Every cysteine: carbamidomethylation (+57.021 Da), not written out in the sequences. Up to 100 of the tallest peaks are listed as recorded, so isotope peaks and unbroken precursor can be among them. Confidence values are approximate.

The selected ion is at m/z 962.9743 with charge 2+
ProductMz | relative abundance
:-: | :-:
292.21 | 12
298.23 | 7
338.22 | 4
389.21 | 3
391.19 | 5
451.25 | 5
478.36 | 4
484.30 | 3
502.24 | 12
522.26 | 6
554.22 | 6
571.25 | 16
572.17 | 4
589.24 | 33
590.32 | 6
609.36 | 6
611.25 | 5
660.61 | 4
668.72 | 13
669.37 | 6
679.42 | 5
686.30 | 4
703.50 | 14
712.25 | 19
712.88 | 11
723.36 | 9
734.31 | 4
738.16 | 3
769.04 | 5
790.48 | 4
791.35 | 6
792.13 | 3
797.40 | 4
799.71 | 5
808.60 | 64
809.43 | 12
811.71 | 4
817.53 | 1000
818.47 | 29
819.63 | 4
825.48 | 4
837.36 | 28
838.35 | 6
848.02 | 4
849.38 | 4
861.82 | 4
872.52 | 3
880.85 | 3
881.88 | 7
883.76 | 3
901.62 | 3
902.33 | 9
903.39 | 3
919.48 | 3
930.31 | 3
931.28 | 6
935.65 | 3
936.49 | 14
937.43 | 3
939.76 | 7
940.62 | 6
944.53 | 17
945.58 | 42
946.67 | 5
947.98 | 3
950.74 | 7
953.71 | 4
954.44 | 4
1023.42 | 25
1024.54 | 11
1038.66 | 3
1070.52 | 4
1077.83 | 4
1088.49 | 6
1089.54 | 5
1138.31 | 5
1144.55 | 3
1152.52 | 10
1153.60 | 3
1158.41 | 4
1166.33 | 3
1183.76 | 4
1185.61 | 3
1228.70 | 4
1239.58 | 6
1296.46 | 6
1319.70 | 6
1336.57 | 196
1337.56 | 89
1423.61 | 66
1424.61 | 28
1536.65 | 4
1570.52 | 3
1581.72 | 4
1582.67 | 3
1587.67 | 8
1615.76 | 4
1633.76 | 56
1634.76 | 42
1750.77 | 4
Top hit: YQPLSPSESVNNSAIYR (90%)
Mods: none
Formula: C84H129N23O29
Theoretical neutral mass: 1923.9327 Da
Precursor mass error: +0.7 ppm
Matched intensity: 75%
Cleavages seen: 5 of 16
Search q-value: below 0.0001
Stretches of unproven order: Y1-Q2, P3-L4, P6-E8, S9-V10, N11-R17
Peak identities: 817.53 y15++; 1336.57 y12+; 1337.56 y12+ 13C; 1423.61 y13+; 808.60 y15-H2O++; 1633.76 y15+; 1634.76 y15+ 13C; 589.24 b5+; 837.36 y7+; 1424.61 y13+ 13C; 1023.42 y9+; 1024.54 y9+ 13C; 590.32 b5+ 13C; 838.35 y7+ 13C

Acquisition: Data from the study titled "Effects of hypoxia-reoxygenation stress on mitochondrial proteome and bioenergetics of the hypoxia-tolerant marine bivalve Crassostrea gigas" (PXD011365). Species: Magallana gigas. Sample details: material: gill mitochondria; extract: phosphoprotein-enriched mitochondrial proteins. The digestion used trypsin. Fragment tolerance: 0.5 m/z.